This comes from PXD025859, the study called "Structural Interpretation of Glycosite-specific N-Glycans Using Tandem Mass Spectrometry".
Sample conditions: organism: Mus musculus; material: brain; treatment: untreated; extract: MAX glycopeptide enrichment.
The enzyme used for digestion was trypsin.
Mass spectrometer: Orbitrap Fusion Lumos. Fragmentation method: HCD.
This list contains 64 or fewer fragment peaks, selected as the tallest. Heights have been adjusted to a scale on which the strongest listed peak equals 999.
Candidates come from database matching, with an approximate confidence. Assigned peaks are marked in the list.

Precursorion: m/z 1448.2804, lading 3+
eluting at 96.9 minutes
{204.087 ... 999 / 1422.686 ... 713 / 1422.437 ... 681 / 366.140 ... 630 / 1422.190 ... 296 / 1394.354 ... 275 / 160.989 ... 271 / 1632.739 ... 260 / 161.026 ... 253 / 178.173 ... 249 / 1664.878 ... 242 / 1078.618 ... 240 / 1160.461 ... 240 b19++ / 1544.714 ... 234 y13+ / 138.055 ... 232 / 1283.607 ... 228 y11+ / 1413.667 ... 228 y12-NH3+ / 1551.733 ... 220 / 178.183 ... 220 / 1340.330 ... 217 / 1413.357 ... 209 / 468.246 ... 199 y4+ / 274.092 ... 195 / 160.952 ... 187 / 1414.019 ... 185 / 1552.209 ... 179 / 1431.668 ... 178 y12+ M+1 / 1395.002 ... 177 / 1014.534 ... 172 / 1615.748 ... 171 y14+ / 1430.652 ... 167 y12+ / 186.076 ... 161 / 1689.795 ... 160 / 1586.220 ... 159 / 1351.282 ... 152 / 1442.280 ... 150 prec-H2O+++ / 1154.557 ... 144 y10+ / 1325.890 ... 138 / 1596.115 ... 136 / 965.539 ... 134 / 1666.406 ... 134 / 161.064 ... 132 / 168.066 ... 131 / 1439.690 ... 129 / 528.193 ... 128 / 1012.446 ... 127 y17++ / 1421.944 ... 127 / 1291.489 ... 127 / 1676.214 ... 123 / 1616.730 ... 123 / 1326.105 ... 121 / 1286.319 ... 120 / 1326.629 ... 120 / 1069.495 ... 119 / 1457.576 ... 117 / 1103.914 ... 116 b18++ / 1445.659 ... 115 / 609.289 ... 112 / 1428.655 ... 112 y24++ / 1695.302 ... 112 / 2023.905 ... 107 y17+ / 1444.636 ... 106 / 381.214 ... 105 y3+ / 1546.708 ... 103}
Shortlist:
1) TC(+57.02)NC(+57.02)ETEDYGEKFDENDVITC(+57.02)FANFETDEVELSYAK, probability 90%
PTMs: carbamidomethylation on C2, carbamidomethylation on C4 and carbamidomethylation on C21; Molecular formula: C184H268N44O72S3; Calculated monoisotopic mass: 4341.7824 Da; Precursor error: +8.5 ppm; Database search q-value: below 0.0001; Source protein: Heterogeneous nuclear ribonucleoprotein U (Hnrnpu, Q8VEK3); Location: 364-399; Organism: Mus musculus; Order not shown by the fragments: T1-K12, F13-V18, T20-F22, T27-L32, Y34-K36